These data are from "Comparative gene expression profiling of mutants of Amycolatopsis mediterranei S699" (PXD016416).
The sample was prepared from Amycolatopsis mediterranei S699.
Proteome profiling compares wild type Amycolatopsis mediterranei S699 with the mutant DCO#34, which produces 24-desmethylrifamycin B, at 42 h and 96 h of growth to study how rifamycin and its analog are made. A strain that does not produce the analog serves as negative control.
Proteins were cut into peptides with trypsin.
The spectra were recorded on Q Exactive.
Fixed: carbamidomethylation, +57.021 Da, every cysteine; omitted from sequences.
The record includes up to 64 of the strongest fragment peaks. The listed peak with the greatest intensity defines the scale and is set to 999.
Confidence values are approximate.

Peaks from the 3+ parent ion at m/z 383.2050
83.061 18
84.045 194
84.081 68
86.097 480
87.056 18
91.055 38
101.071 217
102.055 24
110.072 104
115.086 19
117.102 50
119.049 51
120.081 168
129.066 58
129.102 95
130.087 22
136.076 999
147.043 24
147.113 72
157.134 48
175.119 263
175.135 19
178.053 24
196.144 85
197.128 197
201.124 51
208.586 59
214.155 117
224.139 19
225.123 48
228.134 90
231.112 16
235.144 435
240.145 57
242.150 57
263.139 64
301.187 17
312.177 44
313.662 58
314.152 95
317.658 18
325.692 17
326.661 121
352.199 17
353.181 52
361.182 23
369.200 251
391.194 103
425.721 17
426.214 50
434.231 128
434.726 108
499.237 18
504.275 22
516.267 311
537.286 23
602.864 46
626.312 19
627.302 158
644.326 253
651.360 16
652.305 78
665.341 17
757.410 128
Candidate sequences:
* YVQIQFGHR 99%
Modifications: none
Elemental formula: C53H78N16O13
Error: -0.2 ppm
Share of listed intensity explained: 71%
Bonds covered: 7 of 8
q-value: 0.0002
Species: Amycolatopsis mediterranei
Stretches of unproven order: Y1-V2
Identified fragments:
175.119,y1 +R
312.177,y2 +H
369.200,y3 +G
516.267,y4 +F
644.326,y5 +Q
757.410,y6 +I
263.139,b2 +YV
391.194,b3 +Q
499.237,y4-17
627.302,y5-17
314.152,y5-17^2+
434.726,y7-17^2+
235.144,a2
214.155,internal-QI-28
228.134,internal-VQ
242.150,internal-QI
84.045,imm(Q-17)
86.097,imm(L/I)
101.071,imm(Q)
110.072,imm(H)
120.081,imm(F)
136.076,imm(Y)